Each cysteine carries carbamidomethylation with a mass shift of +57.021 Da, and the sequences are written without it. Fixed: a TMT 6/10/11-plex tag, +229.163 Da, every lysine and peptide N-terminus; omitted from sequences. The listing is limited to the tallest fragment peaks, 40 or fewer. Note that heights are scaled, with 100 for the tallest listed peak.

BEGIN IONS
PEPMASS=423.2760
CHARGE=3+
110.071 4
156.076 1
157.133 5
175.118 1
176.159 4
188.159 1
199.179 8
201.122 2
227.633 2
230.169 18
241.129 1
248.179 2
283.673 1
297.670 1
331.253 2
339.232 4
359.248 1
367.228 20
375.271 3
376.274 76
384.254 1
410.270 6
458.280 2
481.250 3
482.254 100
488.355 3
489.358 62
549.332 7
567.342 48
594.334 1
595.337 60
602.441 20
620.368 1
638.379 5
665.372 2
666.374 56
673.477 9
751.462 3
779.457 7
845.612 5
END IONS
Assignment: HDIALIK - low; HDIALLK - low
Neutral mass: 1266.806 Da
Fragment ions (first sequence): y1+ = 376.274; y2+ = 489.358; y3+ = 602.441; y4+ = 673.477; b1+ = 367.228; b2+ = 482.254; b3+ = 595.337; b4+ = 666.374; b5+ = 779.457; y1-NH3+ = 359.248; a1+ = 339.232; a3+ = 567.342; a4+ = 638.379; a5+ = 751.462; imm H = 110.071; cleaved tag = 230.169

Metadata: The sample under study is from Nematostella vectensis. Recorded for this sample: material: decellularized mesoglea (extracellular matrix). Enzyme: trypsin. What were the spectra measured on? Q Exactive.